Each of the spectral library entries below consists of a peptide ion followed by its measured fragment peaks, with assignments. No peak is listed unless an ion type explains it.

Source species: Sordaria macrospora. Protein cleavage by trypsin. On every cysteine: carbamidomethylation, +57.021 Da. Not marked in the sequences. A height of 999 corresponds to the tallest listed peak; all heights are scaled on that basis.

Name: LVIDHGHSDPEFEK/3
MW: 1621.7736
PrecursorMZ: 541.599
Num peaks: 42
120.0808 111 Imm-F
129.1021 190 y1-H2O
130.0862 115 y1-NH3
147.1125 195 y1
167.0929 12 int(HG-CO)
185.1645 999 a2
195.0879 87 int(HG)
199.1073 28 int(PE-CO)
213.1594 277 b2
225.0976 22 int(HS)
227.1024 85 int(PE)
249.1232 24 int(EF-CO)
253.0925 83 int(DH)
258.1439 110 y2-H2O
276.1552 94 y2
277.1171 43 int(EF)
310.1134 32 int(DHG)
325.1609 15 y5(2+)
340.1252 30 int(HSD)
366.1761 76 int(IDH)
374.1709 58 int(PEF)
397.1443 55 int(GHSD)
419.1772 12 int(HGHS)
423.2260 221 y3
487.7376 30 b9(2+)
503.2102 74 int(PEFE)
552.2656 27 y4
582.7598 35 y10-H2O(2+)
640.2703 30 y11-H2O(2+)
649.3232 915 y5
696.8134 59 y12-H2O(2+)
705.8173 230 y12(2+)
746.3510 40 y13-H2O(2+)
764.3447 47 y6
851.3767 139 y7
974.4609 35 b9
988.4221 278 y8
1027.4397 24 y9-H2O
1045.4535 255 y9
1182.5278 347 y10
1297.5278 12 y11
1509.6910 139 y13
Conf.: high

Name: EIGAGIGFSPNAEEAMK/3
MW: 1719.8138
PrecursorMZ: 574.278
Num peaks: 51
129.0658 104 int(GA)
129.1022 124 y1-H2O
130.0858 91 y1-NH3
143.1176 132 int(IG-CO)
147.1129 160 y1
157.0970 51 int(SP-CO)
167.0809 35 int(SP-H2O)
171.1123 69 int(IG)
177.1017 103 int(GF-CO)
184.1075 25 int(PN-CO)
185.0918 22 int(SP)
201.0871 52 int(AE)
205.0968 50 int(GF)
207.1121 16 int(FS-CO)
212.1019 188 int(PN)
215.1387 435 a2
225.1234 155 b2-H2O
228.1349 34 int(GIG)
235.1068 16 int(FS)
243.1329 27 b2
274.1189 18 int(GFS-H2O)
278.1523 85 y2
283.1407 107 int(PNA)
292.1276 88 int(GFS)
299.1711 61 int(IGAG)
315.1266 25 int(NAE)
330.1288 62 int(AEE)
349.1894 92 y3
353.1817 183 b4-H2O
400.2188 17 a5
410.2025 298 b5-H2O
428.2122 19 b5
478.2317 165 y4
479.7184 28 y9-H2O(2+)
523.2873 68 b6-H2O
541.2229 26 int(PNAEE)
570.3239 32 a7
580.3123 168 b7-H2O
589.2589 31 y5-H2O
598.3193 69 b7
607.2720 150 y5
667.3022 34 y13-NH3(2+)
678.3102 346 y6
727.3773 59 b8-H2O
775.3264 87 y7-NH3
792.3545 464 y7
872.3754 35 y8-NH3
889.4087 999 y8
976.4355 269 y9
1163.5002 29 y11-NH3
1180.5184 115 y11
Conf.: high

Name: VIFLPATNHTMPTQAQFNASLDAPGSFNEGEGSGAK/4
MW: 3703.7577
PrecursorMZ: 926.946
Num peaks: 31
261.1594 30 int(IF)
262.1188 14 int(FN)
275.1724 12 y3
316.1513 18 int(SLD)
360.2279 212 b3
387.1874 11 int(ASLD)
419.2248 39 y5
445.3167 31 a4
471.2927 12 int(IFLP)
473.3116 40 b4
526.2600 17 int(PTQAQ)
548.2609 11 y6
605.2879 89 y7
622.2956 15 int(PATNHT)
632.2651 14 int(PGSFNE)
673.3252 10 int(PTQAQF)
734.3308 39 y8
830.3721 11 y9-H2O
848.3770 96 y9
995.4445 73 y10
1082.4733 70 y11
1139.4988 117 y12
1207.6182 15 b11-H2O
1218.5374 60 y13-H2O
1225.6350 70 b11
1236.5498 999 y13
1307.5859 151 y14
1422.6111 125 y15
1535.7134 13 y16
1551.7819 14 b14
1750.8691 15 b16
Conf.: high

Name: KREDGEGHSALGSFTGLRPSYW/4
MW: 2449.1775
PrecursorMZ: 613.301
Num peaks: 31
205.0973 836 y1
242.1503 63 int(ALG)
327.2142 68 int(GLR)
368.1595 186 y2
529.2720 181 b4
552.2405 169 y4
590.7854 186 b11(2+)
619.2988 120 b12(2+)
654.3115 225 b13-NH3(2+)
708.3450 309 y5
715.3356 81 b6
719.3746 108 y13-NH3(2+)
727.8398 131 b14-NH3(2+)
772.3531 141 b7
821.4276 312 y6
868.4335 226 y16(2+)
878.4556 999 y7
909.4122 439 b8
968.4519 90 a9
978.4425 243 b9-H2O
979.5018 264 y8
996.4471 553 b9
1039.4862 247 a10
1049.4795 599 b10-H2O
1050.4697 133 b10-NH3
1067.4849 765 b10
1162.5576 194 b11-H2O
1306.6122 406 b13-H2O
1324.6150 522 b13
2083.0459 124 b20
2229.0901 289 b21-NH3
Conf.: high